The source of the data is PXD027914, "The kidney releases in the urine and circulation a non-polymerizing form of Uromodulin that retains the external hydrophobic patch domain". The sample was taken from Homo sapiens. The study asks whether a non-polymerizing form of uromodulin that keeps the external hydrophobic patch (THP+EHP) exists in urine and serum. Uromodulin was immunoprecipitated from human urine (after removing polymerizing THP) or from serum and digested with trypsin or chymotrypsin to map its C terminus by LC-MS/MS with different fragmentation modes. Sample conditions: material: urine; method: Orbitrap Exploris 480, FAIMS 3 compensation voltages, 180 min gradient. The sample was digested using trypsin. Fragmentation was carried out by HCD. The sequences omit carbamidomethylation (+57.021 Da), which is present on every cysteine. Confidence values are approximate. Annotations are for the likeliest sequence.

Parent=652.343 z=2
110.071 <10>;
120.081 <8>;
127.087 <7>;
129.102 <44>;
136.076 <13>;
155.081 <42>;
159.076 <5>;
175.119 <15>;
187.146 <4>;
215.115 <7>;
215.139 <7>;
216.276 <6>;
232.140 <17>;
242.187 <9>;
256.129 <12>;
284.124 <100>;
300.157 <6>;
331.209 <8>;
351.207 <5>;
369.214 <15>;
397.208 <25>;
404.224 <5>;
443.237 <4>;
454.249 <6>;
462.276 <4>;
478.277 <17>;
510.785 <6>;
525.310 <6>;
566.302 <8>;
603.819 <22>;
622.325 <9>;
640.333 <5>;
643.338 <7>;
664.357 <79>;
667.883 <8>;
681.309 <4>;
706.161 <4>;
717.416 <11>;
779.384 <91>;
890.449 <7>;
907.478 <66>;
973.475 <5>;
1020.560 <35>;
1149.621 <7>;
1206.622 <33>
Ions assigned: 284.124 b3, 779.384 y6, 664.357 y5, 907.478 y7, 155.081 b2, 1020.560 y8, 1206.622 y10, 397.208 b4, 603.819 y10²⁺, 478.277 y4, 232.140 y2, 369.214 a4, 175.119 y1, 256.129 a3, 622.325 b6-H2O, 242.187 int(LK), 331.209 y3, 566.302 y9-H2O²⁺, 120.081 imm(F), 643.338 p-H2O²⁺, 215.115 y2-NH3, 127.087 a2, 890.449 y7-NH3, 300.157 int(GEL), 510.785 y8²⁺, 973.475 b8, 640.333 b6
Possible peptides:
  PGELKDWFVGR | secure
Mods: none
Chemical formula: C61H90N16O16
Theoretical neutral mass: 1302.6721 Da
Share of listed intensity explained: 81%
Cleavages seen: 10 of 10
Taxon: Homo sapiens
Measured neutral mass: 1302.671 Da
Termini: one end was not made by the enzyme
Order not shown by the fragments: none